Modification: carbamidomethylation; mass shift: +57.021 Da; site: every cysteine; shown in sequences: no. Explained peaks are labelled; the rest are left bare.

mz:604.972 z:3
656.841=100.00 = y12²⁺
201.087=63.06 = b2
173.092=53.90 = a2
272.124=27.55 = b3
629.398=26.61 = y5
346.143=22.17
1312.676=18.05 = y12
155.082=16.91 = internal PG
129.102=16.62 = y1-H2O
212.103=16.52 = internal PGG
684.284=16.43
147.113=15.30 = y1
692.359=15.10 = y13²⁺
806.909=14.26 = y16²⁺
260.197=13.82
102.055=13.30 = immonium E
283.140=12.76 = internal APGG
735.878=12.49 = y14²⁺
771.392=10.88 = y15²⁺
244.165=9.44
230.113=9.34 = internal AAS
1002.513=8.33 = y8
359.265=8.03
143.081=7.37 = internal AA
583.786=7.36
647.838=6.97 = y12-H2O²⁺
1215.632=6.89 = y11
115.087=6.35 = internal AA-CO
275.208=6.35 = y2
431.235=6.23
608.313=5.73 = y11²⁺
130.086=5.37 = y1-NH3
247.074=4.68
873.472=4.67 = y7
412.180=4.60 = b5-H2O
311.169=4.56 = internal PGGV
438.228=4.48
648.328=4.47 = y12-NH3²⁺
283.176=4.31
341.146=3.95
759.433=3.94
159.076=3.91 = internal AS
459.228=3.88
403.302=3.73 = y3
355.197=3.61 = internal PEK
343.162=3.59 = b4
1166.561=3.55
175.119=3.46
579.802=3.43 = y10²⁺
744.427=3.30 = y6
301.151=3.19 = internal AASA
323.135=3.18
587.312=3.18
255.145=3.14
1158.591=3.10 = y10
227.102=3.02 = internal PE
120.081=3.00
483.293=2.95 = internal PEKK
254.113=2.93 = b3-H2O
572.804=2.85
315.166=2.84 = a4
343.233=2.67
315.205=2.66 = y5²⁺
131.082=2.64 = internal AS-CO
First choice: AEAASAPGGVEEDPEKKK 99%
Mods: none | Molecular formula: C76H125N21O30 | Intensity explained: 81% | Bond coverage: 14 of 17 | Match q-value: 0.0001 | Stretches of unproven order: A1-E2, G9-V10, P14-E15

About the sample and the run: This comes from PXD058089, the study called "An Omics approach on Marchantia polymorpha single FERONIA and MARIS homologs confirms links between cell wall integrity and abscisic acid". Species sampled: Marchantia polymorpha. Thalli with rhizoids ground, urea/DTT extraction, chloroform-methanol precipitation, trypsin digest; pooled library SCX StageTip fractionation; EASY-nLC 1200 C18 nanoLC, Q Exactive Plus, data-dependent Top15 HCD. Sample details: run type: fraction series; material: thallus with rhizoids; pooled conditions: Tak-1, Tak-2, Mpfer-1, Mpmri-1; extract: strong cation exchange fractionation; fraction: SCX fraction 6. Enzyme used for proteolysis: trypsin. The instrument was Q Exactive Plus, and the fragmentation method was HCD.